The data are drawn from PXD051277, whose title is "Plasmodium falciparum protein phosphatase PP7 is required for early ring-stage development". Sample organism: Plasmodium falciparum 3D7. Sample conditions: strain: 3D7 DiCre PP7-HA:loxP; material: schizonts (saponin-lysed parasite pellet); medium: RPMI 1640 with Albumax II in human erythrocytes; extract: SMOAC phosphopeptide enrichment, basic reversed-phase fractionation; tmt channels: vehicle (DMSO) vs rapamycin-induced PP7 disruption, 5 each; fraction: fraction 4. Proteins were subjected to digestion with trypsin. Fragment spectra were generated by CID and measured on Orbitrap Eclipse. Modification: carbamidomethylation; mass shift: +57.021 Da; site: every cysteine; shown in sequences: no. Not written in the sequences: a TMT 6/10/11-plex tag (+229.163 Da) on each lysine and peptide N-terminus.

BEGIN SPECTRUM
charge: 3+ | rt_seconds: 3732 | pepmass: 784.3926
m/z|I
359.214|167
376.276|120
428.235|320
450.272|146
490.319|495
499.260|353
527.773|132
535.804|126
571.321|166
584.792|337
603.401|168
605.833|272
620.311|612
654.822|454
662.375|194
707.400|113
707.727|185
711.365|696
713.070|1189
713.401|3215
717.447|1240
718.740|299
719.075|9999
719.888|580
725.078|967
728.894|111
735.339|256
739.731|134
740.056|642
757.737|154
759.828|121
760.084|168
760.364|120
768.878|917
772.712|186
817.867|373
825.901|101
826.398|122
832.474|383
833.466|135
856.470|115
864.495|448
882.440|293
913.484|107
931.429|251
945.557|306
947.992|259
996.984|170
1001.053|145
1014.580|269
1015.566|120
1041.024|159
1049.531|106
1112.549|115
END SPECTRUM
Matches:
1. ES(+79.97)NKGNAS(+79.97)IDNINK (prob. 99%)
Formula: C84[13C]12H164N23[15N]3O37P2 | Monoisotopic mass: 2350.1540 Da | Error: +0.9 ppm | Cleavages seen: 13 of 13 | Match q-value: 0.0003 | Taxon: Plasmodium falciparum | Order not shown by the fragments: none
Identified fragments: 717.45: y4, 768.88: b10-98^2+, 711.37: b9-98^2+, 620.31: b7^2+, 490.32: y2, 654.82: b8-98^2+, 864.50: y12-98^2+, 832.47: y5, 817.87: b10^2+, 499.26: b4^2+, 584.79: b6^2+, 428.24: b2-98, 945.56: y6, 882.44: b12-98^2+, 1014.58: y7-98, 947.99: y13-98^2+, 931.43: b12^2+, 996.98: y13^2+, 603.40: y3, 359.21: b1, 571.32: b7-98^2+, 450.27: b4-98^2+, 527.77: b5^2+, 535.80: b6-98^2+, 826.40: b11-98^2+ isotope, 376.28: y1, 1112.55: y7, 856.47: y11^2+, 913.48: y12^2+, 825.90: b11-98^2+